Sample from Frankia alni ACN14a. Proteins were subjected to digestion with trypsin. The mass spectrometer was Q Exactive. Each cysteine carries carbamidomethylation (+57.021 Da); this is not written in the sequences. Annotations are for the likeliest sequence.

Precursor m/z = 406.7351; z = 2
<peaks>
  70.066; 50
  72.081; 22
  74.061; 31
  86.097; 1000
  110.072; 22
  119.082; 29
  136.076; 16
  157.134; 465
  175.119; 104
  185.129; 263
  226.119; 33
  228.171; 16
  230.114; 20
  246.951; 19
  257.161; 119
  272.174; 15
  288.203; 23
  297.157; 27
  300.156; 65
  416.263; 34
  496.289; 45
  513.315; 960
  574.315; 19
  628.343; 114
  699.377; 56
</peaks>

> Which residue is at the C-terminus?
The residue is arginine (R).

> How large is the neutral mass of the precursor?
The m/z less the proton mass (1.00728), all multiplied by 2, is 811.456 Da.

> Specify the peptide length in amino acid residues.
Number of residues: 7.

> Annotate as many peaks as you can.
70.066 (imm. P) | 86.097 (imm. L/I) | 157.134 (a2) | 175.119 (y1) | 185.129 (b2) | 226.119 (int PQ) | 257.161 (y4(2+)) | 288.203 (y2) | 300.156 (b3) | 416.263 (y3) | 496.289 (y4-17) | 513.315 (y4) | 628.343 (y5) | 699.377 (y6)

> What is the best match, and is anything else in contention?
LADPQLR
How sure: confident, 99%
Close rivals: n/a

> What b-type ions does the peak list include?
b2 and b3.

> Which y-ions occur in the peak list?
y1, y2, y3, y4, y5 and y6.

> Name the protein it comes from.
O-succinylbenzoate--CoA ligase (OSB-CoA synthetase) (O-succinylbenzoyl-CoA synthetase) (FRAAL1950, Q0RPD3), residues 82 to 88.

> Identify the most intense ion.
m/z: 86.097 | Ion: imm. L/I | Description: the immonium ion of leucine or isoleucine